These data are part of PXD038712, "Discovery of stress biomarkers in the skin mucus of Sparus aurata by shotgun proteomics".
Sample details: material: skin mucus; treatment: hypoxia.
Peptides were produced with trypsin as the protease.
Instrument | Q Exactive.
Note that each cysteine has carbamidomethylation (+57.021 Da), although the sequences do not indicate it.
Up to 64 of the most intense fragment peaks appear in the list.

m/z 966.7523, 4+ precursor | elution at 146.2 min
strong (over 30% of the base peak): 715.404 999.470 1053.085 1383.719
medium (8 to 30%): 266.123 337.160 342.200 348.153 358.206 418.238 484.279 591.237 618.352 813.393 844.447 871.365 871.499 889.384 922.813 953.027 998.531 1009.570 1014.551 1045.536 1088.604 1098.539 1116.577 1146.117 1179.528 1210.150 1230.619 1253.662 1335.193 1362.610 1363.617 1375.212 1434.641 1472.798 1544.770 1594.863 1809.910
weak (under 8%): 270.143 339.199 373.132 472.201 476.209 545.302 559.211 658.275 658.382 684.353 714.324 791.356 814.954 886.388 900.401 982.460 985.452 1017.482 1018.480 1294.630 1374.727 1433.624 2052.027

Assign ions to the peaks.
715.404 = y7+; 1383.719 = y25++; 1053.085 = y19++; 999.470 = b8+; 1098.539 = b9+; 953.027 = y17++; 1088.604 = y20++; 1014.551 = y10+; 844.447 = y8+; 1253.662 = y23++; 591.237 = internal PYSQD; 1009.570 = y18++; 813.393 = b7+; 1146.117 = y21++; 358.206 = y7++; 418.238 = y4+; 922.813 = y25+++; 871.499 = y16++; 1375.212 = y25-NH3++; 1335.193 = y24++; 342.200 = b3+; 618.352 = y6+; 1210.150 = y22++; 1472.798 = y14+; 348.153 = internal PYS; 814.954 = y15++; 472.201 = internal EVDQ; 373.132 = internal DQE; 684.353 = b6+; 476.209 = internal PYSQ; 559.211 = internal DQEW

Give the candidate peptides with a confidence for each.
LVEVDQEWVPYSQDASLYLRPTFIGIEPSLGVSR
Confidence: confident, 99%
Alternative assignments: none close

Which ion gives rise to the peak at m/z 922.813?
The ion observed at m/z 922.813 is y25+++. It represents the last 25 residues (PYSQDASLYLRPTFIGIEPSLGVSR), charge 3+.

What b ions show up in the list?
b3, b6, b7, b8 and b9.